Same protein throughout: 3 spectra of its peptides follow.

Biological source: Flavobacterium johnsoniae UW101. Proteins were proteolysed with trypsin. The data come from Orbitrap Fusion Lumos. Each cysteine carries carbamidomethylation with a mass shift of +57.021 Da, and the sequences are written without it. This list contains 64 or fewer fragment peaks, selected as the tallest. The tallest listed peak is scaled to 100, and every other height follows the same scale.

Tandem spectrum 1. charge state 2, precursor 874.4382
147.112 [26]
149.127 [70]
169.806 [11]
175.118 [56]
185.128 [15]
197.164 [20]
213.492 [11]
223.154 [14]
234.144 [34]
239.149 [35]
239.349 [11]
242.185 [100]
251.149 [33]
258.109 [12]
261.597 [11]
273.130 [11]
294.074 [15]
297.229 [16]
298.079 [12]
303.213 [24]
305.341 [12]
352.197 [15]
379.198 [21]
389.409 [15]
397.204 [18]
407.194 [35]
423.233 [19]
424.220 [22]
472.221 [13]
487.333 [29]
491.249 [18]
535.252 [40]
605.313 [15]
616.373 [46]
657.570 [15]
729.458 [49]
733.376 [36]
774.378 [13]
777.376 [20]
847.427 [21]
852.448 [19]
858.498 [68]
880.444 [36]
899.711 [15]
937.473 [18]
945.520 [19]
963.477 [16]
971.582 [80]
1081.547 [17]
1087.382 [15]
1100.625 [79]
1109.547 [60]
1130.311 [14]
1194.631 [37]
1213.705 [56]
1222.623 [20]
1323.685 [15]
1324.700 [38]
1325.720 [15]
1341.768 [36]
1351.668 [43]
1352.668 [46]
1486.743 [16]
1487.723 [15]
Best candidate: VRWYGAFTQLEYSK 99%
Annotation: y_1 (147.112), y_2 (234.144), y_3 (397.204), b_4 (605.313), b_6 (733.376), b_7 (880.444), b_8^2 (491.249), b_9 (1109.547), b_10 (1222.623), b_11 (1351.668), y_3-H2O (379.198), y_9-NH3^2 (535.252), b_2-NH3 (239.149), b_8-H2O (963.477), a_7 (852.448), a_9 (1081.547), a_10 (1194.631), a_11 (1323.685), b_11 M+1 (1352.668)

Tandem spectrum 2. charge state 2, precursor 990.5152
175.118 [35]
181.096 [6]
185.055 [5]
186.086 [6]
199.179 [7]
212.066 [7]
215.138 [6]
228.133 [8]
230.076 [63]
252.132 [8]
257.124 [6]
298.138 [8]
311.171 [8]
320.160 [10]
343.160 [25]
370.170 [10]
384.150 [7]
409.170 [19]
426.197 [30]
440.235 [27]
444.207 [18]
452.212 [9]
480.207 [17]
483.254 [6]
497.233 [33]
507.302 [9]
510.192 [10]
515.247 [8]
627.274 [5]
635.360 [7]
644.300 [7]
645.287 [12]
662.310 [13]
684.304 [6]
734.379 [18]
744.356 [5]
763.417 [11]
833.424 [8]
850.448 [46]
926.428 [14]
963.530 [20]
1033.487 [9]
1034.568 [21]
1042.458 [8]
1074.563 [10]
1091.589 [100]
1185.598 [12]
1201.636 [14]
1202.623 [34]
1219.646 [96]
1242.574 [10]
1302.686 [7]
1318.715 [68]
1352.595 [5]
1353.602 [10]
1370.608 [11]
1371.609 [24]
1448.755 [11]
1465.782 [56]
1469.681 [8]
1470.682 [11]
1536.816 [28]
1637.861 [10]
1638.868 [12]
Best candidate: DNLTAFVQGAISQQGFKR 99%
Annotation: y_1 (175.118), y_4 (507.302), y_5 (635.360), y_6 (763.417), y_7 (850.448), y_8 (963.530), y_9 (1034.568), y_10 (1091.589), y_11 (1219.646), y_12 (1318.715), y_13 (1465.782), y_14 (1536.816), y_15 (1637.861), b_2 (230.076), b_3 (343.160), b_4 (444.207), b_5 (515.247), b_6 (662.310), y_7-NH3 (833.424), y_10-NH3 (1074.563), y_11-H2O (1201.636), y_11-NH3 (1202.623), y_13-NH3 (1448.755), b_2-H2O (212.066), b_4-H2O (426.197), b_5-H2O (497.233), b_6-H2O (644.300), b_6-NH3 (645.287), b_7-NH3 (744.356), int QG (186.086), int LT (215.138), int NL (228.133), int QQ (257.124), int TAF (320.160), y_15 M+1 (1638.868)

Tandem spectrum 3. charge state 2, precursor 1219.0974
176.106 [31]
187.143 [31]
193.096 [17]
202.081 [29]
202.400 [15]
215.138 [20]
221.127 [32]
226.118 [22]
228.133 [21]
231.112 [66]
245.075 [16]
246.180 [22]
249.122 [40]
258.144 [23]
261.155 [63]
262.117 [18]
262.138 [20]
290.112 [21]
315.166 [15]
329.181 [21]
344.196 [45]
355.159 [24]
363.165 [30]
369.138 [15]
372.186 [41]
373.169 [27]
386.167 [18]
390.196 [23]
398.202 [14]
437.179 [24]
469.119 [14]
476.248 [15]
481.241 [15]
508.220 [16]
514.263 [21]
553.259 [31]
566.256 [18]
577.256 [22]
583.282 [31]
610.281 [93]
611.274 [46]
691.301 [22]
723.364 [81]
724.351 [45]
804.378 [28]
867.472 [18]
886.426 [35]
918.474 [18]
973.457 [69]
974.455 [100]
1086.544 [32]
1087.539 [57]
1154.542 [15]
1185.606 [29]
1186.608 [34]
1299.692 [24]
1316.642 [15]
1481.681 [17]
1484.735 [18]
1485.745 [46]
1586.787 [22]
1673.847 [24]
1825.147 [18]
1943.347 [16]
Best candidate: FTLNSTTSTGEIVISYLGYENK 99%
Annotation: y_2 (261.155), y_3 (390.196), y_4 (553.259), y_5 (610.281), y_6 (723.364), y_7 (886.426), y_8 (973.457), y_9 (1086.544), y_10 (1185.606), b_2 (249.122), b_4 (476.248), y_3-H2O (372.186), y_3-NH3 (373.169), b_2-H2O (231.112), b_3-H2O (344.196), a_2 (221.127), int LNS (315.166), int TLN (329.181), y_10 M+1 (1186.608)

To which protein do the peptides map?
SusC-like TonB-dependent receptor (Fjoh_0736, A5FLZ8).

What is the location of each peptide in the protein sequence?
FTLNSTTSTGEIVISYLGYENK (59-80), VRWYGAFTQLEYSK (576-589), DNLTAFVQGAISQQGFKR (590-607).

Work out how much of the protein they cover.
Residue count: 54 covered of 942 total (6%).